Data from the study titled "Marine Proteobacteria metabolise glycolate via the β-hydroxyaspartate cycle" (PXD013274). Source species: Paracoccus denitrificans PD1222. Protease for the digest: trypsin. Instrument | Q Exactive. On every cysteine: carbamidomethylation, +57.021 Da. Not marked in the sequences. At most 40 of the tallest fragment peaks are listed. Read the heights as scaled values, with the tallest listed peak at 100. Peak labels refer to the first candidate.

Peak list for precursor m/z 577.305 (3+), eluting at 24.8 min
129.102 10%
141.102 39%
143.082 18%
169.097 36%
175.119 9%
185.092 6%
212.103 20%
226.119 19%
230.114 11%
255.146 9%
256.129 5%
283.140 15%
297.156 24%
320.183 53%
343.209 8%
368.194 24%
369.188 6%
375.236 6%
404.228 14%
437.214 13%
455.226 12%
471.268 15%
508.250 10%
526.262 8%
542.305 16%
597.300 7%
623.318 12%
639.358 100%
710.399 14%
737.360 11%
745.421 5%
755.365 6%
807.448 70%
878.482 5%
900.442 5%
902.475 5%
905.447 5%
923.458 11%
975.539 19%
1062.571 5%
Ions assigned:
- int(AP-CO), 141.102
- b2+, 143.082
- int(AP), 169.097
- y1+, 175.119
- int(SP), 185.092
- b3-H2O+, 212.103
- int(PQ), 226.119
- b3+, 230.114
- y2-NH3+, 255.146
- int(SAP), 256.129
- b4-H2O+, 283.140
- int(APQ), 297.156
- y6++, 320.183
- y3+, 343.209
- int(APQA), 368.194
- y8++, 404.228
- int(PQAAS), 455.226
- y4+, 471.268
- b6-H2O+, 508.250
- b6+, 526.262
- y5+, 542.305
- b7+, 597.300
- y6+, 639.358
- y7+, 710.399
- b9-H2O+, 737.360
- b9+, 755.365
- y8+, 807.448
- y9+, 878.482
- b11-H2O+, 905.447
- b11+, 923.458
- y10+, 975.539
- y11+, 1062.571
Shortlist: {"AASAPQAASPAPAPAQAPR": "99%"}
Mods: none
Theoretical neutral mass: 1728.8907 Da
Intensity explained: 91%
Bonds covered: 14 of 18
Organism: Paracoccus denitrificans
Order not shown by the fragments: A4-Q6, A17-P18